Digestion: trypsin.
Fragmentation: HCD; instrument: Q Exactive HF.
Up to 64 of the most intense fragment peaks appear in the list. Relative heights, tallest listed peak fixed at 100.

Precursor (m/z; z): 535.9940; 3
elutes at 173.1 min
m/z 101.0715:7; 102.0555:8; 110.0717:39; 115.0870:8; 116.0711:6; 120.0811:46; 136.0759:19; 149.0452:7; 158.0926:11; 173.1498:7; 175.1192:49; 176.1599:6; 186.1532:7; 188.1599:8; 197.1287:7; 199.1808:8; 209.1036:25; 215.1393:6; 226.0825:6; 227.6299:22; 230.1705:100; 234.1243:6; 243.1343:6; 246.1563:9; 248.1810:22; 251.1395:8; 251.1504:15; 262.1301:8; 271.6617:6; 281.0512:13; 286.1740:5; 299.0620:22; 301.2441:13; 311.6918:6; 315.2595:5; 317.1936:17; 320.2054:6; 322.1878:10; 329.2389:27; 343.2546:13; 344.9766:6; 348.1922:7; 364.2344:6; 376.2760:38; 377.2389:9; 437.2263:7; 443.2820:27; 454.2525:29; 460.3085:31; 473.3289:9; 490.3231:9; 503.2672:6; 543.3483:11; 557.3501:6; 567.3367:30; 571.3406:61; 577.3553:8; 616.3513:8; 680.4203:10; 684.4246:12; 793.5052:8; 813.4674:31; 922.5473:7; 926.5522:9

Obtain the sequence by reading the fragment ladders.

Precursor neutral mass is 1604.960 Da (m/z 535.9940, charge state 3+).

In the y series, reading runs from the C-terminus and begins at water plus a proton (19.018):
y1 175.1192: +156.1014 = R
y2 246.1563: +71.0371 = A
y3 317.1936: +71.0373 = A
y4 454.2525: +137.0589 = H
y5 567.3367: +113.0842 = L/I
y6 680.4203: +113.0836 = L/I
y7 793.5052: +113.0849 = L/I
y8 922.5473: +129.0421 = E
What remains between the final y ion and the whole peptide (MH+)? 683.42 = a gap, not read here

With a proton (1.007) as the starting point, the b ladder from the N-terminus reads:
b1 329.2389: +328.2316 = V with the terminal +229.16
b2 443.2820: +114.0431 = N
b3 571.3406: +128.0586 = Q
b4 684.4246: +113.0840 = L/I
b5 813.4674: +129.0428 = E
b6 926.5522: +113.0848 = L/I

The peptide assignment is (+229.16)-VNQLELLIHAAR, for which the calculated mass is 1604.957 Da. The steps do not tell L from I, so the letters chosen there are not shown by the ladders.

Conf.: 99%
Fragment ions: imm(Q) (101.0715) | imm(E) (102.0555) | imm(H) (110.0717) | y(1)-17 (158.0926) | y(1) (175.1192) | int(HA) (209.1036) | int(LE-28) (215.1393) | y(4)^2+ (227.6299) | cleaved tag (230.1705) | int(LE) (243.1343) | y(2) (246.1563) | int(IH) (251.1504) | a(1) (301.2441) | y(3) (317.1936) | int(IHA) (322.1878) | b(1) (329.2389) | int(LIH) (364.2344) | y(4)-17 (437.2263) | b(2) (443.2820) | y(4) (454.2525) | a(3) (543.3483) | y(5) (567.3367) | b(3) (571.3406) | y(6) (680.4203) | b(4) (684.4246) | y(7) (793.5052) | b(5) (813.4674) | y(8) (922.5473) | b(6) (926.5522)